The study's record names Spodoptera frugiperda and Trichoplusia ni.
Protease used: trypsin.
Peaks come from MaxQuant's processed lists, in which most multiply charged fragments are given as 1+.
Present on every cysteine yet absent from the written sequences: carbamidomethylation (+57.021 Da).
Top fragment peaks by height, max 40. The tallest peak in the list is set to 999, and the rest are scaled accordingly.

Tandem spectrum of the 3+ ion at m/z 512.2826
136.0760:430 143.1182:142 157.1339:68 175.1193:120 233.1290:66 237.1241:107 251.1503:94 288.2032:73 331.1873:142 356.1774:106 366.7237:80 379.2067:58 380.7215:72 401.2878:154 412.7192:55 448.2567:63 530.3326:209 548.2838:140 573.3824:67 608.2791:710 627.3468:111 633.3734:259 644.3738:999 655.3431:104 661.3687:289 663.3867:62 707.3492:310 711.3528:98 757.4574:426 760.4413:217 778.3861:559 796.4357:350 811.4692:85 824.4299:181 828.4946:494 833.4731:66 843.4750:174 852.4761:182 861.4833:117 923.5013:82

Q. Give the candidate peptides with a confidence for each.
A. LHQNDVAINELIR
Probability correct: 99%
Not ruled out: none close

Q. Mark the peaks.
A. y1 (175.1193) | b2 (251.1503) | y2 (288.2032) | b3 (379.2067) | y3 (401.2878) | y4 (530.3326) | b5 (608.2791) | y5-NH3 (627.3468) | y5 (644.3738) | b6 (707.3492) | y6 (757.4574) | b7 (778.3861) | y7-NH3 (811.4692) | y7 (828.4946)

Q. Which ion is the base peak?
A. The ion y5 gives the peak at m/z 644.3738; it corresponds to the last 5 residues (NELIR), charge 1+.

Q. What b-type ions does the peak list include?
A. b2, b3, b5, b6 and b7.

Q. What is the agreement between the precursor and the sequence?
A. The m/z should be 512.2827 in theory, so the error is -0.2 ppm.